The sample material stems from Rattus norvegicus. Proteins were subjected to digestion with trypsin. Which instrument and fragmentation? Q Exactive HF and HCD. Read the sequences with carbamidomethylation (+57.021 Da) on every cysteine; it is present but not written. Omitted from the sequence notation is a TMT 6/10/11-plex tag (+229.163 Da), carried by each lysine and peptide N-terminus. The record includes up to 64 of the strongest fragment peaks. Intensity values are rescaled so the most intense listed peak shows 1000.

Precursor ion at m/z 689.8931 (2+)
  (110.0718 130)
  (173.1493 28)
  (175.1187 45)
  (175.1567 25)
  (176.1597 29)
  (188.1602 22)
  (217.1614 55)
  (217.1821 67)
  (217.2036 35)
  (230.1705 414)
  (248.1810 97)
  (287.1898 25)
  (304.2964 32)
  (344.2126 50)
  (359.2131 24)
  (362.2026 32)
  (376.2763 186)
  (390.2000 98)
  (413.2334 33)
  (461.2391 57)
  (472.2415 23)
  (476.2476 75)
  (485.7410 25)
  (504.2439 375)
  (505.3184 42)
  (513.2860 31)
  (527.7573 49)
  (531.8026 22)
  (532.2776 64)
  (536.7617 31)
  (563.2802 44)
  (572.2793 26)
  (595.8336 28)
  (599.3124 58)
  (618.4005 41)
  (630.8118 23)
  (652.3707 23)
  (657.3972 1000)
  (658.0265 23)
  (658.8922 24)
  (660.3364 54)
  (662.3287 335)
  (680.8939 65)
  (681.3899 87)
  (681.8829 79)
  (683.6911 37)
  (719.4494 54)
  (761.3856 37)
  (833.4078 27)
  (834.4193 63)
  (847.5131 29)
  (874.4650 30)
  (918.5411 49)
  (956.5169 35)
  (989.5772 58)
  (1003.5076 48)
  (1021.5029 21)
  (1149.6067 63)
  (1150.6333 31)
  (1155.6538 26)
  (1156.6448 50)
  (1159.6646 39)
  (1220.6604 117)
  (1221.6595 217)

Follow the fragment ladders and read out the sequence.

A neutral mass of 1377.772 Da follows from the precursor at m/z 689.8931 with charge 2+.

y series read C-terminus first; origin at water plus a proton (19.018):
y1 376.2763: +357.2585 = K(+229.16)
y2 505.3184: +129.0421 = E
y3 618.4005: +113.0821 = L/I
y4 719.4494: +101.0489 = T
y5 847.5131: +128.0637 = Q
y6 918.5411: +71.0280 = A
y7 989.5772: +71.0361 = A
Taking the last y ion from MH+ leaves 389.20 = C(+57.02) with the terminal +229.16

b-ion series, N-terminus onward, starting at 1.007 (a proton):
b1 390.2000: +389.1927 = C(+57.02) with the terminal +229.16
b2 461.2391: +71.0391 = A
b3 532.2776: +71.0385 = A
b4 660.3364: +128.0588 = Q
b5 761.3856: +101.0492 = T
b6 874.4650: +113.0794 = L/I
b7 1003.5076: +129.0426 = E
Between the last b ion and the whole peptide (MH+ - H2O): 357.26 = K(+229.16)

The matched sequence, CAAQTLEK, has a theoretical mass of 1377.769 Da. The steps do not tell L from I, so the letters chosen there are not shown by the ladders.

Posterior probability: 99%
Ions assigned: {"tag ion": 230.1705, "y1": 376.2763, "b1": 390.2000, "prec-NH3++": 681.3899, "prec-H2O++": 680.8939, "b3": 532.2776, "y7": 989.5772, "b2": 461.2391, "y4": 719.4494, "b4": 660.3364, "y6": 918.5411, "b7": 1003.5076, "y2": 505.3184, "y3": 618.4005, "b5": 761.3856, "a1": 362.2026, "b6": 874.4650, "y5": 847.5131}